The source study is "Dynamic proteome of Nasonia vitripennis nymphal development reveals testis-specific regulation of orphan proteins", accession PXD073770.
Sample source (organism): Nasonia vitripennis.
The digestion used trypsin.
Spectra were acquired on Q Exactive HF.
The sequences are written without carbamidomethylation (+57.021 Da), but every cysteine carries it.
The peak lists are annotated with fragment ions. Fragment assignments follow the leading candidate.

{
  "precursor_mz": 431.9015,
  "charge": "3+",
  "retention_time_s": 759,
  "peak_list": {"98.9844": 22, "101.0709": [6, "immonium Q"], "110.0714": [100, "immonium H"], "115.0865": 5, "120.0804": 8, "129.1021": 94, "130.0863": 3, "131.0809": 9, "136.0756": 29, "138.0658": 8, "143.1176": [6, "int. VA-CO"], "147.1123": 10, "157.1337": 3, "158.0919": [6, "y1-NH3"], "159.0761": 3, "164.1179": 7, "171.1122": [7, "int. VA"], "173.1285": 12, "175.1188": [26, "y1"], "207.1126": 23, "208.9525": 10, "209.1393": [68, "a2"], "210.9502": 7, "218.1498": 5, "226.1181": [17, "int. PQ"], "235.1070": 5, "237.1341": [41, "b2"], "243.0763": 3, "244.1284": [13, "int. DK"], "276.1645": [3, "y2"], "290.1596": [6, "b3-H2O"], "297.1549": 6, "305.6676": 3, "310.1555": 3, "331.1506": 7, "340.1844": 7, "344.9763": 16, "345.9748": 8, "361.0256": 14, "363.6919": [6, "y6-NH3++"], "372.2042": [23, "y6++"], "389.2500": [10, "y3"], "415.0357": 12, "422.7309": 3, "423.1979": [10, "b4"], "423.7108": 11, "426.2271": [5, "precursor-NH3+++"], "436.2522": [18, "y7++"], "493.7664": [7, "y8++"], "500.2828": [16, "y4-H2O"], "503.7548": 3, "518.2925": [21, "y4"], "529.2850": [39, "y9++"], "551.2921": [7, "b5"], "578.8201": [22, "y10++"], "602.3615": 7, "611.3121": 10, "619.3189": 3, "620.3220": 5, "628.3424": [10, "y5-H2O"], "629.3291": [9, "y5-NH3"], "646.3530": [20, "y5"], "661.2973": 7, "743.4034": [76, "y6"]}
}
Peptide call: HVADKPQEITR
Chance of being right: 99%
Molecular formula: C55H92N18O18 | Calculated mass: 1292.6837 Da | Explained intensity: 60% | Cleavages seen: 10 of 10 | Taxon: Nasonia vitripennis | Measured neutral mass: 1292.683 Da | Order taken from the database: none